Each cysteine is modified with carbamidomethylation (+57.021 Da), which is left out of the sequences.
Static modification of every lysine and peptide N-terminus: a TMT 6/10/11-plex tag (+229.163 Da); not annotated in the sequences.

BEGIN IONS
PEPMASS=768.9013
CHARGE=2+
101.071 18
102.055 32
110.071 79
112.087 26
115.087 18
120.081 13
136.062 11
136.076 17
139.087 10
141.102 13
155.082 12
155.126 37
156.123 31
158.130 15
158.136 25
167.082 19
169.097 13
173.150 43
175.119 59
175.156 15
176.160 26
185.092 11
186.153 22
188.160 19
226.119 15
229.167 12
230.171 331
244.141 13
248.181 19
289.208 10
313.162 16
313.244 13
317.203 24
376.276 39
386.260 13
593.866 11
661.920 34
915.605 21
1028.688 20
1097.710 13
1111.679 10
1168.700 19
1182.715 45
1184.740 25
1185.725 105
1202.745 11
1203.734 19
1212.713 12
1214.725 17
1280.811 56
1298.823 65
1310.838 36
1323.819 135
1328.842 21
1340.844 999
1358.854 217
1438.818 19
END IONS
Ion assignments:
y1 +R: 175.119
b1 +S: 317.203
b4 +LQK: 915.605
b5 +L: 1028.688
y2-H3PO4: 244.141
b6-H3PO4: 1097.710
a1: 289.208
imm(Q): 101.071
imm(R-NH3): 112.087
whole tag: 230.171
Proposed peptide: SLQKLS(ph)S(ph)R
Confidence: 0.90
Competing matches: n/a
Mods: phosphorylation on S6 and phosphorylation on S7
Calculated monoisotopic mass: 1535.7880 Da
Intensity explained: 18%
Backbone bonds with an ion: 4 of 7
Measured neutral mass: 1535.788 Da
Order not fixed by the main ion series: L2-K4

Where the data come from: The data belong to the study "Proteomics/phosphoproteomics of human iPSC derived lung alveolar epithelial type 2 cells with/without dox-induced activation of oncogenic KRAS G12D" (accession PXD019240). The material is from Homo sapiens. Conditions of this sample: strain: iPSC line with NKX2-1 GFP and SFTPC tdTomato reporters; material: iPSC-derived alveolar epithelial type 2 cells; genotype: doxycycline-inducible KRAS G12D in AAVS1; extract: phosphopeptide enrichment; tmt mix: doxycycline vs vehicle. Protease: trypsin. Which instrument? Q Exactive HF-X. Processing: isotope clusters collapsed and converted to charge 1; other peaks left as measured.